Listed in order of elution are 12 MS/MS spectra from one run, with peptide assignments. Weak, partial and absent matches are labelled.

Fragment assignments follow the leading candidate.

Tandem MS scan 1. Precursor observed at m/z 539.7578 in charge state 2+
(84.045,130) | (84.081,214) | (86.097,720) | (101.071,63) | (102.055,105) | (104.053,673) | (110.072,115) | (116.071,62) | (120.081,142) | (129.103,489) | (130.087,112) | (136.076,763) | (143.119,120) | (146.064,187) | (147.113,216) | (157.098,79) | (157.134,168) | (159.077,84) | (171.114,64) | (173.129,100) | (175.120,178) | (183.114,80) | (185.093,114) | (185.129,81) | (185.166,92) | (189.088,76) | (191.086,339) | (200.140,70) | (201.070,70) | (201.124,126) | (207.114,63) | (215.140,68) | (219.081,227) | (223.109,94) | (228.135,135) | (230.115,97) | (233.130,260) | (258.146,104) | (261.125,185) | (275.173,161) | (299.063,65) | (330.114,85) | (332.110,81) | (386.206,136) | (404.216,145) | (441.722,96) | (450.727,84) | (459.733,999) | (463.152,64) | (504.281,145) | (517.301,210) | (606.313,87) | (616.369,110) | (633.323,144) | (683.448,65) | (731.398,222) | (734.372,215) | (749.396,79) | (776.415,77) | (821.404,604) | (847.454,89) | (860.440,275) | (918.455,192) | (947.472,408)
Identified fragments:
Imm-L/I: 86.097
Imm-M: 104.053
y1-H2O: 129.103
y8: 947.472
a2: 191.086
y7: 860.440
b2: 219.081
y6: 731.398
y1: 147.113
Imm-K-NH3: 84.081
y4: 517.301
y2: 275.173
y3: 404.216
y3-H2O: 386.206
Imm-E-H2O: 84.045
y1-NH3: 130.087
y5: 616.369
Imm-E: 102.055
y2-NH3: 258.146
b3-H2O: 330.114
internal SED: 332.110
b2-H2O: 201.070
b4: 463.152
Imm-Q: 101.071
Candidate: MSEDVIEQK
Certainty: high
Other contenders: none
Modified residues: none
Explained intensity: 45%

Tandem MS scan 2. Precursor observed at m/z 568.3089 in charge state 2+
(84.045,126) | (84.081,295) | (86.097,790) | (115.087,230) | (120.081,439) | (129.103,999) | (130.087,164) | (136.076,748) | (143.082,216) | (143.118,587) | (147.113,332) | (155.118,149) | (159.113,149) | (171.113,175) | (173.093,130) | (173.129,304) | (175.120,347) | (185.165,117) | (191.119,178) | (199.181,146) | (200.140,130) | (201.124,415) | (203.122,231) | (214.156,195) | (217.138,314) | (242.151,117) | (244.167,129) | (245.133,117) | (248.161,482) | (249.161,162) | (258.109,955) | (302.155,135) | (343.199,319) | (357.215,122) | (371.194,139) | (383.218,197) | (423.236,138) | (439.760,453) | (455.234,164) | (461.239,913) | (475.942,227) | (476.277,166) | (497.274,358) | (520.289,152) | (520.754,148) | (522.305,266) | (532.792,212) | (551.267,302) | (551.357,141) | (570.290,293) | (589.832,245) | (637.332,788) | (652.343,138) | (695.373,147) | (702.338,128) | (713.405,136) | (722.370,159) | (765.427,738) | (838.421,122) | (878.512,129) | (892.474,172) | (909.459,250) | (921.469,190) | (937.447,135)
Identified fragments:
b3: 258.109
Imm-L/I: 86.097
y5: 637.332
y6: 765.427
y7++: 439.760
Imm-F: 120.081
y8++: 497.274
y1: 175.120
a4: 343.199
Imm-K-NH3: 84.081
y4: 522.305
a2: 115.087
b2: 143.082
y9++: 532.792
y6++: 383.218
b7-H2O: 695.373
b4: 371.194
y3: 423.236
y7: 878.512
internal DIK: 357.215
Candidate: AADIKDVTFR
Certainty: high
Other contenders: none
Modified residues: none
Explained intensity: 40%

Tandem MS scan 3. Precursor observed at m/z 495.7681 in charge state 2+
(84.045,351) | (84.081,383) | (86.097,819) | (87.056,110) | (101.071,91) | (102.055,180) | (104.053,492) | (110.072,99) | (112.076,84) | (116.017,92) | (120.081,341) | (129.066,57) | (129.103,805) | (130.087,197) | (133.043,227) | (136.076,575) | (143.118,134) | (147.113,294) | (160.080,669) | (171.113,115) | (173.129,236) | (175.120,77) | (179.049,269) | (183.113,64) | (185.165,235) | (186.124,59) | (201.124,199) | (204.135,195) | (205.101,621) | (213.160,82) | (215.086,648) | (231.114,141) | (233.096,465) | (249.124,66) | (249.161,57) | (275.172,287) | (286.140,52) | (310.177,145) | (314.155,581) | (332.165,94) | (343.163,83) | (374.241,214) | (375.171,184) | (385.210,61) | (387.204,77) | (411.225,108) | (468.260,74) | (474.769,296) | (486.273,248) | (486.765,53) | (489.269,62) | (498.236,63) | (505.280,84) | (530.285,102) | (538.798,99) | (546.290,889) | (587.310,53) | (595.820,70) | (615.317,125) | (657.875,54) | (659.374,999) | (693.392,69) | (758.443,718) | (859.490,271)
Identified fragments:
y7: 659.374
y6: 546.290
Imm-L/I: 86.097
y1-H2O: 129.103
y8: 758.443
b2-H2O: 215.086
a2: 205.101
b3-H2O: 314.155
Imm-M: 104.053
b2: 233.096
Imm-K-NH3: 84.081
y1: 147.113
y3: 275.172
y9: 859.490
internal TV-CO: 173.129
internal VI-CO: 185.165
y4: 374.241
internal TV: 201.124
y1-NH3: 130.087
y2: 204.135
internal IG-CO: 143.118
internal IG: 171.113
b3: 332.165
internal AG-CO: 101.071
internal GDVA: 343.163
internal VI: 213.160
internal TV-H2O: 183.113
y5: 489.269
internal VIGD: 385.210
y2-H2O: 186.124
internal AG: 129.066
parent-H2O++: 486.765
internal IGD: 286.140
Candidate: MTVIGDVAGK
Certainty: high
Other contenders: none
Modified residues: none
Explained intensity: 67%

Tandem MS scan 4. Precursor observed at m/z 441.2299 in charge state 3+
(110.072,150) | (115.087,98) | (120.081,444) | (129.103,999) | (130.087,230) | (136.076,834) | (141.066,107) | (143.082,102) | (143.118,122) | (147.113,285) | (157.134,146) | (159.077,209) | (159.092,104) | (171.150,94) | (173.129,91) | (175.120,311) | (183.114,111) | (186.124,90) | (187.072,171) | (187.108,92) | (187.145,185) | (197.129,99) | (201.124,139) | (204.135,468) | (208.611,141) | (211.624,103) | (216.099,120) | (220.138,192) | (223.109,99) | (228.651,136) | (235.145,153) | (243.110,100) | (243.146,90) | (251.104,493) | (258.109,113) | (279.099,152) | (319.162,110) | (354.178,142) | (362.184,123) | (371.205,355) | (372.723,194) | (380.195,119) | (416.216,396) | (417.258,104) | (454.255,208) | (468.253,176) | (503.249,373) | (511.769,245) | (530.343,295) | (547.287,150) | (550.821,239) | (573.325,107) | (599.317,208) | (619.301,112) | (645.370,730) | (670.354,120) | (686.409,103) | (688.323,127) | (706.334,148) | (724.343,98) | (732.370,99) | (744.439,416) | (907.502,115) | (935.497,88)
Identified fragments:
y1-H2O: 129.103
Imm-Y: 136.076
y2: 204.135
y4: 416.216
y1: 147.113
y1-NH3: 130.087
y8++: 468.253
y4++: 208.611
y3: 319.162
y2-NH3: 187.108
y2-H2O: 186.124
y8: 935.497
Candidate: DGTLSYLRPDGK
Certainty: fairly high
Other contenders: none
Modified residues: none
Explained intensity: 29%

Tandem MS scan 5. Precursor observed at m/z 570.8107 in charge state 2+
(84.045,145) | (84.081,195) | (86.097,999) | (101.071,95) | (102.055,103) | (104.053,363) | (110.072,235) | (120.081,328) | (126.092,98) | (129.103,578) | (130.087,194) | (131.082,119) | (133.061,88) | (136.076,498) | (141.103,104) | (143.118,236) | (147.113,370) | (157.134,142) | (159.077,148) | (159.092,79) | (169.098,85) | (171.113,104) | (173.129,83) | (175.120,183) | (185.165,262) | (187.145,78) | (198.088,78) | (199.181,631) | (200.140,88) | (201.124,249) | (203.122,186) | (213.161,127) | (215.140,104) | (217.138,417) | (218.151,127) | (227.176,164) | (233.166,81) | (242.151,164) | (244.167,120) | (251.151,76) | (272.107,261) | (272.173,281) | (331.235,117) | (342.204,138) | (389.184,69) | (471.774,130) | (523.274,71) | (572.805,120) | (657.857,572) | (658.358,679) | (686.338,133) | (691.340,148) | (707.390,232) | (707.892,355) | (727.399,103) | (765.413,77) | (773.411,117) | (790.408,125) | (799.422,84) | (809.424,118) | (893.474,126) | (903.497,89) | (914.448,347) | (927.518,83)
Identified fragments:
Imm-L/I: 86.097
a2: 199.181
y1-H2O: 129.103
Imm-Y: 136.076
y1: 147.113
y8: 914.448
Imm-K-NH3: 84.081
y1-NH3: 130.087
b2: 227.176
b3: 342.204
y6: 686.338
y7: 799.422
y5: 523.274
Candidate: LIDIYSSTTK
Certainty: high
Other contenders: none
Modified residues: none
Explained intensity: 34%

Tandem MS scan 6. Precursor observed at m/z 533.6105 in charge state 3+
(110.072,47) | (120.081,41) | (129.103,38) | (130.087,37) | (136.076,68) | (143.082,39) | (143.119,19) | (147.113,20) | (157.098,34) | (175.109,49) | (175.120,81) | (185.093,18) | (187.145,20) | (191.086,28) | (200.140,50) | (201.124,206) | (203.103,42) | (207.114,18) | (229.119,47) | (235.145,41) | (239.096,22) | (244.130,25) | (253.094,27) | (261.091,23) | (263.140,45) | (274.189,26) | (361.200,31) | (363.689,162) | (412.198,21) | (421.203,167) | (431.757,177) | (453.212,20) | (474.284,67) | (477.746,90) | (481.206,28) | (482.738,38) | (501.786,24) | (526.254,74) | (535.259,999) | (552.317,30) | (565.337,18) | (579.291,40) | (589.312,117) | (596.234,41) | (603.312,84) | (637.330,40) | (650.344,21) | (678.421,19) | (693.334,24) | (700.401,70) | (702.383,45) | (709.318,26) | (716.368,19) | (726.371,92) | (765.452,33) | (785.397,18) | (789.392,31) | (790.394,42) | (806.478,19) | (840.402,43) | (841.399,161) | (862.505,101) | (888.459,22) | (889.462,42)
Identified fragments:
y1: 175.120
Imm-Y: 136.076
Imm-H: 110.072
y4: 552.317
y11++: 650.344
b7-H2O: 716.368
Candidate: EGLPLHSSPEYTLR
Certainty: low
Other contenders: none
Probably mixed in: TTPSIVAFTK (2+), giving y1 147.113, b2 203.103, y5 565.337, y6 678.421, y7 765.452, y8 862.505

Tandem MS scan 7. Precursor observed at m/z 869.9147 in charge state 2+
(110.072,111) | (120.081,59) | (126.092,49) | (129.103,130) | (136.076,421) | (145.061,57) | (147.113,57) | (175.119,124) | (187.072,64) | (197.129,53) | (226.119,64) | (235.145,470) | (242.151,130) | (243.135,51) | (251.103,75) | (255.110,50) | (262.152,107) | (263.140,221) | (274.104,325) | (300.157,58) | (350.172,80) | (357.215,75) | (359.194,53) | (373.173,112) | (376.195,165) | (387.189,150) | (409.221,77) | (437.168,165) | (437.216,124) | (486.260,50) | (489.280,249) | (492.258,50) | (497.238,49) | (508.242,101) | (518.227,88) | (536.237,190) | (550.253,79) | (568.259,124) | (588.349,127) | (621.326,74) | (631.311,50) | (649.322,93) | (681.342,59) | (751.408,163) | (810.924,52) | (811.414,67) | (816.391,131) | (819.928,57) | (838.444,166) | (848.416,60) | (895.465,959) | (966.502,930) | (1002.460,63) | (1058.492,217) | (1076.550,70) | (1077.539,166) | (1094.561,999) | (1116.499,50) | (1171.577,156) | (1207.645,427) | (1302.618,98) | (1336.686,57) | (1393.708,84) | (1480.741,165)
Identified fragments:
Imm-Y: 136.076
y9: 1058.492
y10: 1171.577
y1: 175.119
b4: 437.216
b5: 568.259
Imm-H: 110.072
y11: 1302.618
a4: 409.221
b2: 187.072
b6: 681.342
Imm-F: 120.081
b3: 300.157
Candidate: GELHMIGATTFNEYR
Certainty: fairly high
Other contenders: none
Modified residues: none
Explained intensity: 17%

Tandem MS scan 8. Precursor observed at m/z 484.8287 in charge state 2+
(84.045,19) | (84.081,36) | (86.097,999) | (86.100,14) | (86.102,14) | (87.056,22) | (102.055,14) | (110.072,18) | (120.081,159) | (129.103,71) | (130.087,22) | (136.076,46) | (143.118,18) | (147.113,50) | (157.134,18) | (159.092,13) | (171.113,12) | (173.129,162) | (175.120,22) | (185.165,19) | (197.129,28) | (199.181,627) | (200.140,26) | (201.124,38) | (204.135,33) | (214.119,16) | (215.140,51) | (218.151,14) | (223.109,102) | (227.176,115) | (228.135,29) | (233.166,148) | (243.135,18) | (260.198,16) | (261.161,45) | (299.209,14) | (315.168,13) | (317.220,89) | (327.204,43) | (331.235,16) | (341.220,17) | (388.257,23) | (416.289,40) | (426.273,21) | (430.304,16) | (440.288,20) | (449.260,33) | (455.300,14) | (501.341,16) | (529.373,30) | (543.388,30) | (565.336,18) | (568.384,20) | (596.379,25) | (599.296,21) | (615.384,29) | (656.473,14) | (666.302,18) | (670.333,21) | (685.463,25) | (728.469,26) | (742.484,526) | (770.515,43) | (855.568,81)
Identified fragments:
Imm-L/I: 86.097
a2: 199.181
y8: 742.484
b2: 227.176
y3: 317.220
y9: 855.568
y1-H2O: 129.103
y1: 147.113
internal IGGV: 327.204
y4: 416.289
Imm-K-NH3: 84.081
y5: 529.373
internal IGG: 228.135
y7: 685.463
y1-NH3: 130.087
b5: 440.288
internal IG-CO: 143.118
b4: 341.220
internal GGV: 214.119
y2: 260.198
y3-H2O: 299.209
internal IG: 171.113
Candidate: IIGGVLVGIK
Certainty: high
Other contenders: none
Modified residues: none
Explained intensity: 66%
Probably mixed in: SLNIIVLAK (2+), giving b2 201.124, y2 218.151, b3 315.168, y3 331.235, y4 430.304, y5 543.388, y6 656.473, y7 770.515

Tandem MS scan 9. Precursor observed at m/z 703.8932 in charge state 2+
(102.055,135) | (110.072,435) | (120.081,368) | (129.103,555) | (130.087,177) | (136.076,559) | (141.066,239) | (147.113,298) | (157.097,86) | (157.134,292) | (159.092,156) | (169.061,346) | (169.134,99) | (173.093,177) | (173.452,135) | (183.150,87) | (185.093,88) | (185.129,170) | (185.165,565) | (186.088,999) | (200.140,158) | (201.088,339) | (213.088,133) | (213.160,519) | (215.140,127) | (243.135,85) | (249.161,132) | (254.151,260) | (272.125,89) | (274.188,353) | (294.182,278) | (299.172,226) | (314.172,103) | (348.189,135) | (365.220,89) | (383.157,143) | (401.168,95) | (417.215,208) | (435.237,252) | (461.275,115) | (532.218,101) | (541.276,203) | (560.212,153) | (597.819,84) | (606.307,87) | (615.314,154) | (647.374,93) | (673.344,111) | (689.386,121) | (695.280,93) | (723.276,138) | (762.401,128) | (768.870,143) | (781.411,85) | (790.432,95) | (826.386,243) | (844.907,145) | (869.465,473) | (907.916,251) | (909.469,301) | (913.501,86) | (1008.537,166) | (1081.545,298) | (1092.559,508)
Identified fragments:
a2: 185.165
b2: 213.160
y7: 869.465
Imm-H: 110.072
Imm-F: 120.081
y2: 274.188
y9: 1081.545
y7++: 435.237
y9++: 541.276
y5: 673.344
y10++: 597.819
Candidate: VILPDPVFHDVR
Certainty: fairly high
Other contenders: none
Modified residues: none
Explained intensity: 26%
Probably mixed in: EAAEVFDSVLSNK (2+), giving y1 147.113, b2 201.088, b3 272.125, y3 348.189, b4 401.168, y4 461.275, y6 647.374, y7 762.401, y8 909.469, y9 1008.537

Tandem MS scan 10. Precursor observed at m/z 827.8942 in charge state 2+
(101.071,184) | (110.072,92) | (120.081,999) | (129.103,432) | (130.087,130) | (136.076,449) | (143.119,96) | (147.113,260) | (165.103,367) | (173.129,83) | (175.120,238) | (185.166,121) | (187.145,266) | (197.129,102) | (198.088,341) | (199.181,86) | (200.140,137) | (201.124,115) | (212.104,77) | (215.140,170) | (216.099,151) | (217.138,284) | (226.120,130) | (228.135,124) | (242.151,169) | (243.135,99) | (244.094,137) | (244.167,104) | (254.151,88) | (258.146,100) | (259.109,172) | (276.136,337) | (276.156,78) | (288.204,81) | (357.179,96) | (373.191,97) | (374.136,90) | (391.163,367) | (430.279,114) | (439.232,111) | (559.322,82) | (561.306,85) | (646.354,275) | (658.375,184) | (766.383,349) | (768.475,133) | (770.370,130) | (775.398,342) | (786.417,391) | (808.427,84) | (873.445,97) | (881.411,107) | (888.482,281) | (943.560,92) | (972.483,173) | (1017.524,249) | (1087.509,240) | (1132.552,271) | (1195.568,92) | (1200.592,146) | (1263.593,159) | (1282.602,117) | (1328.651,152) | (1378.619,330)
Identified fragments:
Imm-Y: 136.076
y1-H2O: 129.103
y6: 766.383
a2: 217.138
y1: 147.113
Imm-Q: 101.071
y1-NH3: 130.087
y12: 1282.602
y7: 881.411
b3: 373.191
y11: 1195.568
Candidate: MLQSGGTVDPMDLYK
Certainty: fairly high
Other contenders: none
Modified residues: none
Explained intensity: 20%
Probably mixed in: FQDMDELESEAAIR (2+), giving y1 175.120, b2 276.136, y2 288.204, b3 391.163, y4 430.279, y5 559.322, y6 646.354, y7 775.398, y8 888.482, y9 1017.524, y10 1132.552, y11 1263.593, y12 1378.619

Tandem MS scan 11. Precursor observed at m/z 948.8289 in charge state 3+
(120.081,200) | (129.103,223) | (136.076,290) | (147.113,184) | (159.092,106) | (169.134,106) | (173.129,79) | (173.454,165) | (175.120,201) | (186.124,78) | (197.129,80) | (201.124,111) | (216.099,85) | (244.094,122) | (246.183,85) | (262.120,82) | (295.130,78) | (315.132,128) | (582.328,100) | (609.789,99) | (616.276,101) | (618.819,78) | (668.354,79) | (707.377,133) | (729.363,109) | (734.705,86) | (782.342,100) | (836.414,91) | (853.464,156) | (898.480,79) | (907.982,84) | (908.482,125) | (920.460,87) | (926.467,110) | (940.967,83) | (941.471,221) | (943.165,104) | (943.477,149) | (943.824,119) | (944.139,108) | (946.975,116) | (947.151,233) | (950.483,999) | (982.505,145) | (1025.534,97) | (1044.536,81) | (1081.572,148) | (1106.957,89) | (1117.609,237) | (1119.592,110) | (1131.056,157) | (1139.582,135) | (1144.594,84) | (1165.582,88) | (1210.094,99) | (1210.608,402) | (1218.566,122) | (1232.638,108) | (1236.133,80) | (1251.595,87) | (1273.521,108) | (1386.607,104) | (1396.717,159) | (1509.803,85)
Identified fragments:
y10: 1210.608
y1-H2O: 129.103
y1: 147.113
y12: 1396.717
y7: 853.464
y9: 1081.572
y8: 982.505
b11: 1139.582
b9: 926.467
parent-NH3+++: 943.165
b6: 582.328
b10: 1025.534
y13: 1509.803
y2: 246.183
b20-H2O++: 1044.536
b13++: 668.354
b12++: 618.819
Candidate: GPKGELSQEVNPVISVEVENNHIEVK
Certainty: high
Other contenders: none
Modified residues: none
Explained intensity: 27%

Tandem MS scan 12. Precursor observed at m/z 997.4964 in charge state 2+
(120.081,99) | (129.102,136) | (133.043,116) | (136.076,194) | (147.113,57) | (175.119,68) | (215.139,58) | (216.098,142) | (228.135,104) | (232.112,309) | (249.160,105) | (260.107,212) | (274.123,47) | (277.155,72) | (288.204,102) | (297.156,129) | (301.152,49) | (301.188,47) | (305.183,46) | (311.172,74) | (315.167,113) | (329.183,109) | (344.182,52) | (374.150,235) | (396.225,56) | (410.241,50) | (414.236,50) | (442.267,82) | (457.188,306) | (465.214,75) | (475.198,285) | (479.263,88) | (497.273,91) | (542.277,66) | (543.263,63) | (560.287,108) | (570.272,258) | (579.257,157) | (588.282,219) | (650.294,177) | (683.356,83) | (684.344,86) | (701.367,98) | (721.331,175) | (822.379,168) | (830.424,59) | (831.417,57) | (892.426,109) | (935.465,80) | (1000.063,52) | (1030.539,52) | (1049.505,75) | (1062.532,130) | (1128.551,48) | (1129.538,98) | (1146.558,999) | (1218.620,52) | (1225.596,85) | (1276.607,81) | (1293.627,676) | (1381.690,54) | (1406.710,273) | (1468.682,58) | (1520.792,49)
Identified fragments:
y11: 1146.558
y12: 1293.627
a2: 232.112
b4-H2O: 457.188
b4: 475.198
y13: 1406.710
b5-H2O: 570.272
b3: 374.150
b5: 588.282
b2: 260.107
y6: 650.294
y7: 721.331
y8: 822.379
y5: 579.257
internal NT: 216.098
y1-H2O: 129.102
internal VNT-H2O: 297.156
a1: 133.043
internal VNT: 315.167
internal NTL: 329.183
a5: 560.287
internal NL: 228.135
Imm-F: 120.081
b6: 701.367
y11-NH3: 1129.538
internal PNLTA: 497.273
b6-NH3: 684.344
b6-H2O: 683.356
internal NTLI: 442.267
y12-NH3: 1276.607
y9: 935.465
y4: 465.214
y10: 1049.505
internal NTL-H2O: 311.172
b7-H2O: 830.424
internal TL: 215.139
y1: 147.113
b7-NH3: 831.417
y11-H2O: 1128.551
y3: 305.183
Candidate: C[Carbamidomethyl]VNTLIFPNLTAANC[Carbamidomethyl]TGK
Certainty: high
Other contenders: none
Modified residues: carbamidomethylation on C1 and carbamidomethylation on C15
Explained intensity: 79%

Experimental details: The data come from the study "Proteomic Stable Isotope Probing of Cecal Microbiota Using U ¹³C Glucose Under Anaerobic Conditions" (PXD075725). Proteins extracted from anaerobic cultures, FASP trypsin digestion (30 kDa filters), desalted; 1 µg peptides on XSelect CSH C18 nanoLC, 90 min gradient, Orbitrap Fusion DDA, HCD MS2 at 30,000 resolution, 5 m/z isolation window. Proteins were subjected to digestion with trypsin. Precursors were fragmented using HCD; instrument: Orbitrap Fusion Lumos.